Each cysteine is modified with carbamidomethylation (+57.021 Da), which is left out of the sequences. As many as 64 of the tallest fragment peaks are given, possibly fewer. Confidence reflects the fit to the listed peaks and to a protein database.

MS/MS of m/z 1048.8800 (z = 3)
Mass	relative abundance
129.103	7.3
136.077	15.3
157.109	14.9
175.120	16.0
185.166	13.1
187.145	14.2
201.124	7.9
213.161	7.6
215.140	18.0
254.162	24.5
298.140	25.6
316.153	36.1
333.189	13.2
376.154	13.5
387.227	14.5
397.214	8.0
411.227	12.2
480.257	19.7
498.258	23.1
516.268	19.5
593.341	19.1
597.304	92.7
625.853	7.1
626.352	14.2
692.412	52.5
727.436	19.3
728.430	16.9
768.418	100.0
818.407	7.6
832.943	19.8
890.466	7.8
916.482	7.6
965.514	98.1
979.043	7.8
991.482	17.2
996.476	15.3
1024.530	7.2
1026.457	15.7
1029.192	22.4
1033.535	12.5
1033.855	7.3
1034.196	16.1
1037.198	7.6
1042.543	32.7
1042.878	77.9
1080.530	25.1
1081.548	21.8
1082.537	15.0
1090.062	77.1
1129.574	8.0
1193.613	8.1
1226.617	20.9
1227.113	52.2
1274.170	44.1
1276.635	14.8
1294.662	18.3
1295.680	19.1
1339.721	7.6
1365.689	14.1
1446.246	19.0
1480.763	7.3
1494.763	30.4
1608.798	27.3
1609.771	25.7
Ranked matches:
#1 [Carbamyl]-ALQDLGLRIVEIGDENATLDGTDVLFTGR 90%
Modified residues: carbamylation on the N-terminus; Formula: C135H222N38O48; Precursor error: +2.6 ppm; Intensity explained: 49%; Bonds covered: 12 of 28; Protein: Putative hydrolase DDAH2 (DDAH2, O95865); Location: 106-134; Taxon: Homo sapiens; Observed mass: 3143.618 Da; Order taken from the database: A1-E11, I12-D14, E15-N16, G21-D23, T27-G28
Identified fragments: y1-H2O 157.109, y1 175.120, int(IV-CO) 185.166, int(TL-CO) 187.145, int(IV) 213.161, int(TL) 215.140, int(TDV-H2O) 298.140, int(TDV) 316.153, y3 333.189, y4 480.257, y5 593.341, y11^2+ 597.304, b11^2+ 626.352, y6 692.412, b16^2+ 890.466, y9 965.514, b19-NH3^2+ 1024.530, p-H2O^3+ 1042.878, y10 1080.530, b20-H2O^2+ 1081.548, y11 1193.613, b23^2+ 1227.113, b24^2+ 1276.635, y12 1294.662, y13 1365.689, y15 1608.798

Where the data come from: Organism: Homo sapiens. The proteins underwent trypsin digestion. Fragmentation method: HCD.